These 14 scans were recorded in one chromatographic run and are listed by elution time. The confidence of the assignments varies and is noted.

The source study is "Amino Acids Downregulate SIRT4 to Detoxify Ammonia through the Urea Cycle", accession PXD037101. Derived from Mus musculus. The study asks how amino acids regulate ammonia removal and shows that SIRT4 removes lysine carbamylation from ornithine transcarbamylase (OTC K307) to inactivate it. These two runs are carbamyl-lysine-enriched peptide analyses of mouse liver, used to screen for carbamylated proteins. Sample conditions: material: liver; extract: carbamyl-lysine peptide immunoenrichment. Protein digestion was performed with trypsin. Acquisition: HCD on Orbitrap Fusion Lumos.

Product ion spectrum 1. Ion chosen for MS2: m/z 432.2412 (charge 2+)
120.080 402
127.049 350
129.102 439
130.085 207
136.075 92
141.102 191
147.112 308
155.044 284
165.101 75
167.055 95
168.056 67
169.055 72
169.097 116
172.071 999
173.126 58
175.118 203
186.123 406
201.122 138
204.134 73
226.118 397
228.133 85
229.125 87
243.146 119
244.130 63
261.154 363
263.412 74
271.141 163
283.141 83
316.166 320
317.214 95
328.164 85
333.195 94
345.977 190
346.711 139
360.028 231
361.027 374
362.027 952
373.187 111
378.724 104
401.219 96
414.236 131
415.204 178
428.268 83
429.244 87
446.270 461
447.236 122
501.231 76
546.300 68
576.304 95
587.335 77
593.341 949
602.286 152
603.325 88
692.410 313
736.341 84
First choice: GNVFK[Carbamidomethyl]NK
How sure: 90%
Bond coverage: 5 of 6
Measured neutral mass: 862.468 Da
Assignments: 172.071 = b2+, 593.341 = y4+, 446.270 = y3+, 129.102 = y1-H2O+, 120.080 = immonium F, 261.154 = y2+, 692.410 = y5+, 147.112 = y1+, 155.044 = b2-NH3+, 130.085 = y1-NH3+, 271.141 = b3+, 346.711 = y5++, 447.236 = internal FK[Carbamidomethyl]N, 243.146 = a3+, 576.304 = y4-NH3+, 333.195 = internal FK[Carbamidomethyl], 603.325 = b5+, 429.244 = y3-NH3+, 546.300 = internal NVFK[Carbamidomethyl], 244.130 = y2-NH3+

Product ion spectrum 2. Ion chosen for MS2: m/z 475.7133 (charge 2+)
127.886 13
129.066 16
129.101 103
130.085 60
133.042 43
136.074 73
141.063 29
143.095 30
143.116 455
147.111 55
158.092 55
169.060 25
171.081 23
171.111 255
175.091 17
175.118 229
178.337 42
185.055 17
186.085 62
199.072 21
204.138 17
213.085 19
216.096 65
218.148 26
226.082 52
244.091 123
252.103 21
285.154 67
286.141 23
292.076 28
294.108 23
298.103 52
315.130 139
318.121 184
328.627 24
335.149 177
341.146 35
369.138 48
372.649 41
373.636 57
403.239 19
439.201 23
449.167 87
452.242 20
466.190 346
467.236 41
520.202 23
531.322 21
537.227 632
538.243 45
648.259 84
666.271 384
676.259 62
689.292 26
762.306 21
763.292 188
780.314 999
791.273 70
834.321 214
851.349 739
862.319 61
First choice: VANEAMC[Carbamidomethyl]R
How sure: 99%
Bond coverage: 7 of 7
Measured neutral mass: 949.412 Da
Assignments: 780.314 = y6+, 851.349 = y7+, 537.227 = y4+, 143.116 = a2+, 666.271 = y5+, 466.190 = y3+, 171.111 = b2+, 175.118 = y1+, 834.321 = y7-NH3+, 763.292 = y6-NH3+, 318.121 = y2-NH3+, 335.149 = y2+, 315.130 = internal ANE, 244.091 = internal NE, 449.167 = y3-NH3+, 648.259 = y5-H2O+, 285.154 = b3+, 216.096 = internal NE-CO, 186.085 = internal AN, 158.092 = y1-NH3+, 226.082 = internal NE-H2O, 133.042 = immonium C(cam), 292.076 = internal MC[Carbamidomethyl], 520.202 = y4-NH3+, 762.306 = y6-H2O+

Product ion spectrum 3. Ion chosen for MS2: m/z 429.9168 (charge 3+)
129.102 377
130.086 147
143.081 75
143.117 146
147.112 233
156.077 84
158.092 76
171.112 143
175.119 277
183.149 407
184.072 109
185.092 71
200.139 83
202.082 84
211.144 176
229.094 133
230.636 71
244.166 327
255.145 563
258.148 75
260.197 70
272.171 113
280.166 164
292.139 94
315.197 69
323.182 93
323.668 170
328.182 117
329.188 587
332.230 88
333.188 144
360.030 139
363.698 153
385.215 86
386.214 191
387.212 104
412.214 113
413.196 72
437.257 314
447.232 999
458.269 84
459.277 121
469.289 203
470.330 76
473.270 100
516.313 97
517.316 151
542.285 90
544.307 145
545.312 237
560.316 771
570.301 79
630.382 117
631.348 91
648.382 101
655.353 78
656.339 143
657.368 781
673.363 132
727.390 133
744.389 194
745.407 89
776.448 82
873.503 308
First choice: IGIMPGHIHK[Carbamidomethyl]K
How sure: 40%
Measured neutral mass: 1286.729 Da
Assignments: 129.102 = y1-H2O+, 437.257 = y7++, 873.503 = y7+, 147.112 = y1+, 469.289 = y3+, 130.086 = y1-NH3+, 143.117 = a2+, 171.112 = b2+, 332.230 = y2+, 776.448 = y6+, 315.197 = y2-NH3+

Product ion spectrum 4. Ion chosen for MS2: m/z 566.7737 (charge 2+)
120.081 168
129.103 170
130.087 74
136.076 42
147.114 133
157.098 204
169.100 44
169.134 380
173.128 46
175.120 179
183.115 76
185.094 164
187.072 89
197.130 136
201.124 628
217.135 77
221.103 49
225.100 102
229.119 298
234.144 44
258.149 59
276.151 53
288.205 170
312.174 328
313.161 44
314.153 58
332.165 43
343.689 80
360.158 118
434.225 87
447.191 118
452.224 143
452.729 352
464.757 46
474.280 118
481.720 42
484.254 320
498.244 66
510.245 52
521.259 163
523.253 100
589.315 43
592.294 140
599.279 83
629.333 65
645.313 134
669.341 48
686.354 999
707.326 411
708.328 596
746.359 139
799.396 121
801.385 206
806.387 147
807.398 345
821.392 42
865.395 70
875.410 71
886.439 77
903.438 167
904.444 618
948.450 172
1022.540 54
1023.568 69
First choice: SPFDPDNK[Carbamidomethyl]R
How sure: 75%
Measured neutral mass: 1131.533 Da
Assignments: 686.354 = y5+, 801.385 = y6+, 157.098 = a2+, 175.120 = y1+, 948.450 = y7+, 120.081 = immonium F, 185.094 = b2+, 447.191 = b4+, 360.158 = internal PFD, 474.280 = y3+, 523.253 = y8++, 343.689 = y5++, 314.153 = b3-H2O+, 669.341 = y5-NH3+, 589.315 = y4+, 332.165 = b3+

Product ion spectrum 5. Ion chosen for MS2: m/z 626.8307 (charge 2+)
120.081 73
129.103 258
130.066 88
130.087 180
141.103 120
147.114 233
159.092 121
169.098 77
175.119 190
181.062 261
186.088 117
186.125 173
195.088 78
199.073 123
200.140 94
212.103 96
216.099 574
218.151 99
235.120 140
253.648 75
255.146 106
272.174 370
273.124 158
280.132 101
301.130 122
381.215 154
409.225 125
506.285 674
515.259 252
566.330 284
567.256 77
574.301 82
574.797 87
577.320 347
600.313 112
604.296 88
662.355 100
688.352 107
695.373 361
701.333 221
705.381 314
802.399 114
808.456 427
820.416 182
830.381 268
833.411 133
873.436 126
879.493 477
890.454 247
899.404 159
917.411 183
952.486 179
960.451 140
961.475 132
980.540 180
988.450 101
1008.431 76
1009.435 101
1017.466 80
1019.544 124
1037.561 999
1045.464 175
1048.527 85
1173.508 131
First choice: SQGTALEK[Carbamidomethyl]YAK
How sure: 75%
Measured neutral mass: 1251.647 Da
Assignments: 1037.561 = y9+, 216.099 = b2+, 879.493 = y7+, 808.456 = y6+, 695.373 = y5+, 566.330 = y4+, 129.103 = y1-H2O+, 147.114 = y1+, 980.540 = y8+, 130.087 = y1-NH3+, 273.124 = b3+, 381.215 = y3+, 1019.544 = y9-H2O+, 199.073 = b2-NH3+, 218.151 = y2+, 200.140 = y2-H2O+, 574.797 = y10-NH3++, 574.301 = y10-H2O++

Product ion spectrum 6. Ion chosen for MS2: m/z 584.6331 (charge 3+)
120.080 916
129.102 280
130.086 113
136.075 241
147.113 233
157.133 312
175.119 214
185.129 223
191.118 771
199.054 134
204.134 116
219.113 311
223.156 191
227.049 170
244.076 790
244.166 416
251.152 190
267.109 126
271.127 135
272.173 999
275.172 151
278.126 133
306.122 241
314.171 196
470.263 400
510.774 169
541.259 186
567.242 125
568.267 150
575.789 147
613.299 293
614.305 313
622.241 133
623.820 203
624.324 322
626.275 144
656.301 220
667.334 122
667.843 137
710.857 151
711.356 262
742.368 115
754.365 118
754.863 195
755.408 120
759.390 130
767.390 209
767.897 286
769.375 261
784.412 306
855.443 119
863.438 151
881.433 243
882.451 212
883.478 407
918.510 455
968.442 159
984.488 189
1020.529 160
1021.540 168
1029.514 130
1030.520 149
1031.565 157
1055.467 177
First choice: AFLSSPEHVNRPINGN
How sure: 85%
Bond coverage: 7 of 15
Measured neutral mass: 1750.877 Da
Termini: one end was not made by the enzyme
Assignments: 120.080 = immonium F, 191.118 = a2+, 883.478 = y8+, 219.113 = b2+, 784.412 = y7+, 767.897 = y14++ isotope, 767.390 = y14++, 623.820 = y11++, 510.774 = y9++, 1021.540 = y9+ isotope, 1020.529 = y9+, 710.857 = y13++, 667.334 = y12++

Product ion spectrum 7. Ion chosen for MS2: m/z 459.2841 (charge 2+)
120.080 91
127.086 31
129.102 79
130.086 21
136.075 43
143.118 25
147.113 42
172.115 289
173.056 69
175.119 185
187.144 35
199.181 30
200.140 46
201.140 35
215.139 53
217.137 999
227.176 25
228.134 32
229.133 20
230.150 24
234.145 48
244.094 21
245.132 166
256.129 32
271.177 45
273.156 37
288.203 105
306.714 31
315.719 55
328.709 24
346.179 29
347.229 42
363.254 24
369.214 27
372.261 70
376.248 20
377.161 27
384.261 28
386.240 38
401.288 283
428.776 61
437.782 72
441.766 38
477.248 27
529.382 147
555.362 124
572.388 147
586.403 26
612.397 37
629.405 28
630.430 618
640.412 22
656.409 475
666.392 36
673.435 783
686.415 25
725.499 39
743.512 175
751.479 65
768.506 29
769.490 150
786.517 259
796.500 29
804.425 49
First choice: MLTK[Carbamyl]IIR
How sure: 90%
Bond coverage: 6 of 6
Measured neutral mass: 916.554 Da
Assignments: 217.137 = a2+, 673.435 = y5+, 656.409 = y5-NH3+, 401.288 = y3+, 786.517 = y6+, 175.119 = y1+, 245.132 = b2+, 769.490 = y6-NH3+, 572.388 = y4+, 555.362 = y4-NH3+, 288.203 = y2+, 215.139 = internal LT, 271.177 = y2-NH3+, 386.240 = internal LTK[Carbamyl], 273.156 = internal TK[Carbamyl], 187.144 = internal LT-CO, 199.181 = internal II-CO, 768.506 = y6-H2O+, 346.179 = b3+, 384.261 = y3-NH3+, 227.176 = internal II, 328.709 = y5-NH3++

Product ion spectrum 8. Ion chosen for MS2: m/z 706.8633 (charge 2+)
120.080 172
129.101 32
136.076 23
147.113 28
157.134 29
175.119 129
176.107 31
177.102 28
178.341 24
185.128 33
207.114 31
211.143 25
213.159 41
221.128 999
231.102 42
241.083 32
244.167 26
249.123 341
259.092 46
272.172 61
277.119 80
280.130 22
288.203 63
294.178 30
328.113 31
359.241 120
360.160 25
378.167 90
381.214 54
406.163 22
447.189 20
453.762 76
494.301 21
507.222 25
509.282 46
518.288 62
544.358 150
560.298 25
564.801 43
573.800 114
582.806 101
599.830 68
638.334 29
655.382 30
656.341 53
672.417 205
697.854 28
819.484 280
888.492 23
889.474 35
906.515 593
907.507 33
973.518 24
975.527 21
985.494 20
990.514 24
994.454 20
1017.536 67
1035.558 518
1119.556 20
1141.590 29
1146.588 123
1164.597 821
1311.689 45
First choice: TFEESFQK[Carbamidomethyl]ALR
How sure: 90%
Bond coverage: 10 of 10
Measured neutral mass: 1411.712 Da
Assignments: 221.128 = a2+, 1164.597 = y9+, 906.515 = y7+, 1035.558 = y8+, 249.123 = b2+, 819.484 = y6+, 672.417 = y5+, 120.080 = immonium F, 544.358 = y4+, 175.119 = y1+, 1146.588 = y9-H2O+, 359.241 = y3+, 573.800 = y9-H2O++, 582.806 = y9++, 378.167 = b3+, 277.119 = internal FE, 453.762 = y7++, 1017.536 = y8-H2O+, 288.203 = y2+, 518.288 = y8++, 656.341 = y10++, 259.092 = internal EE, 509.282 = y8-H2O++, 185.128 = internal AL, 241.083 = internal EE-H2O, 655.382 = y5-NH3+, 157.134 = internal AL-CO, 697.854 = prec-H2O++, 360.160 = b3-H2O+, 406.163 = internal FEE

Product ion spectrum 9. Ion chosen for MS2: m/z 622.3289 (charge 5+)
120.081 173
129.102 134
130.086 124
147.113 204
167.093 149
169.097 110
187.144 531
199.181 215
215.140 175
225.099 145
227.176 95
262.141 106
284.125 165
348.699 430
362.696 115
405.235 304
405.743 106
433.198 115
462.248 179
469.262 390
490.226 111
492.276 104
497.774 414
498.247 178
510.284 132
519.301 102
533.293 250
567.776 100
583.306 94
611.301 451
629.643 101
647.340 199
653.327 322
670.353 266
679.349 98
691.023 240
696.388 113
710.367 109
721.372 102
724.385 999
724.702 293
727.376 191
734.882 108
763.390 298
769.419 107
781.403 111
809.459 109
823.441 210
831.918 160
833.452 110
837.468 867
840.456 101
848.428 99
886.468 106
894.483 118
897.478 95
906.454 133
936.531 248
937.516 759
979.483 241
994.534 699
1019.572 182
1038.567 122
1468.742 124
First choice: LLSHC[Carbamidomethyl]LLVTLASHH[Carbamidomethyl]PADFTPAVHASLDK
How sure: 60%
Other candidates: LLSHC[Carbamidomethyl]LLVTLASHHPAD[Carbamidomethyl]FTPAVHASLDK [5%]; LLSHC[Carbamidomethyl]LLVTLASH[Carbamidomethyl]HPADFTPAVHASLDK [5%]
Too few site-determining ions to place the modification firmly.
Measured neutral mass: 3106.608 Da
Assignments, assuming the first: 724.385 = b6+, 837.468 = b7+, 937.516 = y9+, 187.144 = internal TL-CO, 611.301 = b5+, 469.262 = y9++, 653.327 = y18+++, 724.702 = y20+++, 670.353 = y6+, 533.293 = y5+, 936.531 = b8+, 979.483 = y18++, 691.023 = y19+++, 199.181 = a2+, 823.441 = y8-NH3+, 147.113 = y1+, 1019.572 = b9-H2O+, 462.248 = y4+, 215.140 = internal TL, 120.081 = immonium F, 284.125 = internal PAD, 831.918 = y15++, 225.099 = internal SH, 129.102 = y1-H2O+, 510.284 = b9-H2O++, 1468.742 = y14+, 130.086 = y1-NH3+, 1038.567 = y10+, 362.696 = b6++, 696.388 = a6+, 169.097 = internal PA, 734.882 = y14++, 769.419 = y7+, 262.141 = y2+, 886.468 = y24+++, 519.301 = b9++, 840.456 = y8+, 629.643 = y17+++, 227.176 = b2+, 583.306 = a5+

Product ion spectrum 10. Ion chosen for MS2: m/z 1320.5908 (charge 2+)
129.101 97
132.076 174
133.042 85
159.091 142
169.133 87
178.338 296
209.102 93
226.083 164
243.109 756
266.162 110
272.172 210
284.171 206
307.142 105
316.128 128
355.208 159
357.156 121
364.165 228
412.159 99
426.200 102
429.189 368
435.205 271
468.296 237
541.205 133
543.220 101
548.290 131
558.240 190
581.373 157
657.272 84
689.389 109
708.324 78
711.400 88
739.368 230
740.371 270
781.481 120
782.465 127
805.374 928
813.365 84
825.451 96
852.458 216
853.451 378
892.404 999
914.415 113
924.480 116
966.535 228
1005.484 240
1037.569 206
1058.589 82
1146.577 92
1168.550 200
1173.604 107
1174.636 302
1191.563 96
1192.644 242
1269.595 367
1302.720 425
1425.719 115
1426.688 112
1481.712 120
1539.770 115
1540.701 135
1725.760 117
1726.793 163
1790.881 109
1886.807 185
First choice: NQWEPVC[Carbamidomethyl]GEN[Deamidated]GVTYISPC[Carbamidomethyl]LAGC[Carbamidomethyl]K
How sure: 90%
Bond coverage: 16 of 22
Measured neutral mass: 2639.167 Da
Assignments: 892.404 = y8+, 805.374 = y7+, 243.109 = b2+, 429.189 = b3+, 1269.595 = y11+, 435.205 = y4+, 1005.484 = y9+, 364.165 = y3+, 1168.550 = y10+, 558.240 = b4+, 1886.807 = y17+, 226.083 = b2-NH3+, 1726.793 = y16+, 159.091 = immonium W, 1540.701 = y14+, 541.205 = b4-NH3+, 548.290 = y5+, 316.128 = internal WE, 307.142 = y2+, 543.220 = internal PVC[Carbamidomethyl]GE, 412.159 = b3-NH3+, 129.101 = y1-H2O+, 133.042 = immonium C(cam), 708.324 = y6+

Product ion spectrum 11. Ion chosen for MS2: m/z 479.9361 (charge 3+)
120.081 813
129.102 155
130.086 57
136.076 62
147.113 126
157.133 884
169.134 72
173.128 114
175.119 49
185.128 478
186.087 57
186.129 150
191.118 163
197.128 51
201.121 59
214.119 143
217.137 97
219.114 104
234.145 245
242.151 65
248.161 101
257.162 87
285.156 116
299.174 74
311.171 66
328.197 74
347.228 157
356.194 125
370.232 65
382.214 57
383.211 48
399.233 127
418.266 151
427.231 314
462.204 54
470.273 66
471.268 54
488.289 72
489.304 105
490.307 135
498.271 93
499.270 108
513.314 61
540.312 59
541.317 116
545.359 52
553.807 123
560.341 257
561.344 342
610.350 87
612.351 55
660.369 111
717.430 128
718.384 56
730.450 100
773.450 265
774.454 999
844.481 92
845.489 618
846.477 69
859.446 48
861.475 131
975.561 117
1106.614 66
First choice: FALMNMK[Carbamidomethyl]LALTK
How sure: 65%
Measured neutral mass: 1436.786 Da
Assignments: 120.081 = immonium F, 191.118 = a2+, 129.102 = y1-H2O+, 147.113 = y1+, 553.807 = y9++, 975.561 = y8+, 219.114 = b2+, 248.161 = y2+, 844.481 = y7-NH3+, 610.350 = y10++, 488.289 = y8++, 1106.614 = y9+, 130.086 = y1-NH3+, 545.359 = y5+

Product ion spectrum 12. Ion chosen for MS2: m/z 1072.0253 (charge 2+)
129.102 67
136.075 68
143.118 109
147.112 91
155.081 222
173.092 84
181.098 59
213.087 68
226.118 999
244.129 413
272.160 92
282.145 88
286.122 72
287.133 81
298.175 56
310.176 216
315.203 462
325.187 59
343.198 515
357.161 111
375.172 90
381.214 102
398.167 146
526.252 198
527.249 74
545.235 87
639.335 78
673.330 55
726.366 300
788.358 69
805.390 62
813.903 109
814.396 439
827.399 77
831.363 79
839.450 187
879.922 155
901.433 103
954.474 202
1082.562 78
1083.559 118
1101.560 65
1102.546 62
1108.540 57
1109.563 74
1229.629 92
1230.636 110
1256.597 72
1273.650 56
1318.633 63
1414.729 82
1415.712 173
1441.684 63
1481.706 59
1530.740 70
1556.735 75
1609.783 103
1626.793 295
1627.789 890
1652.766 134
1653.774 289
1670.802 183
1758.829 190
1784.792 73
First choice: unknown
Measured neutral mass: 2142.036 Da

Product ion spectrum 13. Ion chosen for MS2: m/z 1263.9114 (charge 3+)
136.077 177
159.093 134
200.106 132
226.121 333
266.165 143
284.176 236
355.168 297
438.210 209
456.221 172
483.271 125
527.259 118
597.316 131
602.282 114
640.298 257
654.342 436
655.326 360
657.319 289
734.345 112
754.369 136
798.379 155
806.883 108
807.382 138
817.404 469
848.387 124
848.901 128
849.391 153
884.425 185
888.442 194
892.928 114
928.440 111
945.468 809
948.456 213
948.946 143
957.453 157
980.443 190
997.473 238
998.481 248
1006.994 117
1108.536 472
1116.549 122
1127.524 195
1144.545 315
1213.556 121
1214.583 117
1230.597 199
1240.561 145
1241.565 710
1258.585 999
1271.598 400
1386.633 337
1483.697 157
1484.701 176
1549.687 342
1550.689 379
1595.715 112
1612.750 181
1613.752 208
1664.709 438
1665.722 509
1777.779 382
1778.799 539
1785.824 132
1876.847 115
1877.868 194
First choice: QGWERPGWFNPQETAQVLDYDYYGAYGNQAHK as its M+1 isotope
How sure: 95%
Bond coverage: 22 of 31
Measured neutral mass: 3788.712 Da (M+1 peak)
Assignments: 1258.585 = b10+, 945.468 = y9+, 1241.565 = b10-NH3+, 1665.722 = y14+ isotope, 1108.536 = y10+, 817.404 = y7+, 1664.709 = y14+, 654.342 = y6+, 1271.598 = y11+, 1777.779 = y15+, 1550.689 = y13+ isotope, 1549.687 = y13+, 1386.633 = y12+, 226.121 = internal PQ, 1144.545 = b9+, 355.168 = internal PQE, 657.319 = b5+, 640.298 = b5-NH3+, 998.481 = b8+ isotope, 997.473 = b8+, 284.176 = y2+, 1613.752 = b13+ isotope, 1230.597 = a10+, 1127.524 = b9-NH3+, 888.442 = y8+, 980.443 = b8-NH3+, 1612.750 = b13+, 136.077 = immonium Y, 1484.701 = b12+ isotope, 1483.697 = b12+, 798.379 = b13-NH3++, 1240.561 = b10-H2O+, 266.165 = y2-H2O+, 807.382 = b13++ isotope, 754.369 = b6+, 159.093 = immonium W, 200.106 = internal AQ, 597.316 = y5+, 848.901 = b14-NH3++, 483.271 = y4+, 848.387 = b14-H2O++, 1116.549 = a9+, 1876.847 = y16+, 892.928 = b15++, 602.282 = internal PGWFN, 1595.715 = b13-NH3+, 928.440 = y9-NH3+, 806.883 = b13++

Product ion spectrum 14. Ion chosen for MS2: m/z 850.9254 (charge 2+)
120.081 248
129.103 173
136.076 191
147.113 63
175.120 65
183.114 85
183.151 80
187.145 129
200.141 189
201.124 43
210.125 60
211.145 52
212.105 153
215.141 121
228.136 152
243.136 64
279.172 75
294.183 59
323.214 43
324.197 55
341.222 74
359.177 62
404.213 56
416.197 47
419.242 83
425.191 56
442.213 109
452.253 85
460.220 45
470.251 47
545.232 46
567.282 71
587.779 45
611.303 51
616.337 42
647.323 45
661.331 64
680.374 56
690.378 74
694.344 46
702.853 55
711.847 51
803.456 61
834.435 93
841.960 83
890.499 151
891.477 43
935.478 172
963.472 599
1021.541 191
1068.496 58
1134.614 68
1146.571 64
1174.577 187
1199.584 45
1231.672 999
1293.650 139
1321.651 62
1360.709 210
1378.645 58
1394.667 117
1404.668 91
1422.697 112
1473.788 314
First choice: YVRPGGGFEPNFTLF
How sure: 80%
Measured neutral mass: 1699.836 Da
Assignments: 963.472 = b9+, 120.081 = immonium F, 136.076 = immonium Y, 1174.577 = b11+, 935.478 = a9+, 212.105 = internal PGG, 1293.650 = a12+, 1422.697 = b13+, 834.435 = b8+, 1404.668 = b13-H2O+, 419.242 = b3+, 279.172 = y2+, 1146.571 = a11+, 661.331 = b12++, 1321.651 = b12+, 359.177 = internal PNF, 702.853 = b13-H2O++, 711.847 = b13++, 416.197 = internal PGGGF, 587.779 = b11++, 460.220 = internal PNFT